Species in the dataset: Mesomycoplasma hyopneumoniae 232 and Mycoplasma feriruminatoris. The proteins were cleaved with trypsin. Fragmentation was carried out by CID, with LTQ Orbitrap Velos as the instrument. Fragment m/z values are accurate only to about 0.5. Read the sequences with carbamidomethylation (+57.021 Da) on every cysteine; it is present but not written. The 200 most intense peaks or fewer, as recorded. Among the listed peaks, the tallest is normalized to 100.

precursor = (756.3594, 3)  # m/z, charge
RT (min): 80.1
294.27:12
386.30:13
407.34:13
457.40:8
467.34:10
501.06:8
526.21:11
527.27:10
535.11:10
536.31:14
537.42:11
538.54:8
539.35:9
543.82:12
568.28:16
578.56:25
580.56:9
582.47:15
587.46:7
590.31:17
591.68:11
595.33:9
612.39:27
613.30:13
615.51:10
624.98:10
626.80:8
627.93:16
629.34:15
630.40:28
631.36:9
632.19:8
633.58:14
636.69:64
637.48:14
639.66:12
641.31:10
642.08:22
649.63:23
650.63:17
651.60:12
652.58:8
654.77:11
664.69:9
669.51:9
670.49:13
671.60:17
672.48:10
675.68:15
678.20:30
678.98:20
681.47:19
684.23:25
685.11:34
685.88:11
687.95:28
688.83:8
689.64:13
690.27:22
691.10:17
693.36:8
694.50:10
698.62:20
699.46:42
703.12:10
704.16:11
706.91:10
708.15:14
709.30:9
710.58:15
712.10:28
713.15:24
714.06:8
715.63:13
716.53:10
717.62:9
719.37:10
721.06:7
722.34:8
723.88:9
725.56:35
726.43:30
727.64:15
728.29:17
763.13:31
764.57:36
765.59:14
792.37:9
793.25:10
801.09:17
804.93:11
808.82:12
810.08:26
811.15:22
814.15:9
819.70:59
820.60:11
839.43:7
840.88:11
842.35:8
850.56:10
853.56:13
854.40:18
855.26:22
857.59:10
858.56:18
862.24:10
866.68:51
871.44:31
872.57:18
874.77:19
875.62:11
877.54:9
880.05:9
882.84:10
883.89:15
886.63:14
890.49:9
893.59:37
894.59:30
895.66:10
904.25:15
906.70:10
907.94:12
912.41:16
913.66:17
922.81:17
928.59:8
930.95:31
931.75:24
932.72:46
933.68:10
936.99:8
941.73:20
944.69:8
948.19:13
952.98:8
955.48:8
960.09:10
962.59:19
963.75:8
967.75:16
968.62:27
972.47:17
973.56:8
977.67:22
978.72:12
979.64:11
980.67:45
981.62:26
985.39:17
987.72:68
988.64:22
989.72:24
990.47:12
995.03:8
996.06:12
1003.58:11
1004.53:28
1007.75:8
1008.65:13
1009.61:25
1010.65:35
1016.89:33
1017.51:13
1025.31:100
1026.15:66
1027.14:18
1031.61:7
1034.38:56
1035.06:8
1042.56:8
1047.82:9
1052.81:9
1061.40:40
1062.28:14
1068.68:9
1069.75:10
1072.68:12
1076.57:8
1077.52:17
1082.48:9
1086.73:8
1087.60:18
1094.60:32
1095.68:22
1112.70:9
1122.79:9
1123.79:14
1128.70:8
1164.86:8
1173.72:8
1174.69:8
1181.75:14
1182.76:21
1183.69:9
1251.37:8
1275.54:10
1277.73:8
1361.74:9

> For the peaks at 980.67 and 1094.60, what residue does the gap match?
It works out to 113.93, which fits asparagine (N) (residue mass 114.04).

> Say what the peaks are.
294.27 is y2 +FK, 407.34 is y3 +I, 764.57 is y6 +DLE, 893.59 is y7 +E, 980.67 is y8 +S, 1094.60 is y9 +N, 1181.75 is y10 +S, 642.08 is y11++ +T, 763.13 is y13++ +QN, 819.70 is y14++ +I, 941.73 is y16++ +DE, 1034.38 is y18++ +NA, 386.30 is b4, 630.40 is b6 +DE, 871.44 is b8 +IQ, 543.82 is b10++ +NT, 1173.72 is b11 +S, 587.46 is b11++, 687.95 is b13++ +NS, 810.08 is b15++ +ED, 866.68 is b16++ +L, 930.95 is b17++ +E, 987.72 is b18++ +I, 1061.40 is b19++ +F, 1076.57 is y9-H2O, 612.39 is b6-H2O, 853.56 is b8-H2O, 613.30 is b6-H2O 13C, 631.36 is b6 13C, 765.59 is y6 13C, 872.57 is b8 13C, 981.62 is y8 13C, 1095.68 is y9 13C, 1174.69 is b11 13C

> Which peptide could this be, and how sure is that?
SINADEIQNTSNSEDLEIFK, very high

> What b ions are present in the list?
b4, b6, b8, b10, b11, b13, b15, b16, b17, b18 and b19.